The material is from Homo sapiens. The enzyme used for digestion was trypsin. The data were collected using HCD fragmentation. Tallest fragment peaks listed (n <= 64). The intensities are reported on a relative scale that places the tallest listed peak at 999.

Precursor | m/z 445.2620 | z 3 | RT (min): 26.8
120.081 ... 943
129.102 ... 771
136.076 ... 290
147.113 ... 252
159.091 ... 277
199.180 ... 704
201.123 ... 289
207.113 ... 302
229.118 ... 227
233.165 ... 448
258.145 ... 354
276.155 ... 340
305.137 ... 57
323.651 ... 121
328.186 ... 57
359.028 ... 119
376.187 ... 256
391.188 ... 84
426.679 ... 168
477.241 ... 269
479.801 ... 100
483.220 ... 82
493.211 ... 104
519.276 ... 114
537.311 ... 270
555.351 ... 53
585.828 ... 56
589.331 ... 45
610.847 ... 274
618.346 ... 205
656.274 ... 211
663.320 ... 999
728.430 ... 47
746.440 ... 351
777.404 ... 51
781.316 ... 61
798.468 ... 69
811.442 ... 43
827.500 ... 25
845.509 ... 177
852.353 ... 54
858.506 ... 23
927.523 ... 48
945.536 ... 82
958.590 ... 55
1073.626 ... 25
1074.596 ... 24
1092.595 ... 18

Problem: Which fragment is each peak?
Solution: 120.081 (immonium F) | 129.102 (y1-H2O) | 233.165 (a2) | 258.145 (y2-H2O) | 746.440 (y6) | 276.155 (y2) | 201.123 (internal-DL-CO) | 610.847 (y10++) | 537.311 (y9++) | 376.187 (b3) | 147.113 (y1) | 229.118 (internal-DL) | 618.346 (y5) | 845.509 (y7) | 519.276 (y4) | 479.801 (y8++) | 798.468 (b7-NH3) | 328.186 (internal-DLV) | 585.828 (b10-NH3++) | 958.590 (y8) | 728.430 (y6-H2O) | 1073.626 (y9) | 827.500 (y7-H2O)

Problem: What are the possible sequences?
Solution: LFDLVKVKDEK
Assignment confidence: secure

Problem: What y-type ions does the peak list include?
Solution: y1, y2, y4, y5, y6, y7, y8, y9 and y10.

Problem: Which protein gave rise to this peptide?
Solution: Structural maintenance of chromosomes protein 4 (SMC4, Q9NTJ3), residues 693 to 703.

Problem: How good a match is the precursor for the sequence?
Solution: Calc. m/z 445.2624, error -0.8 ppm.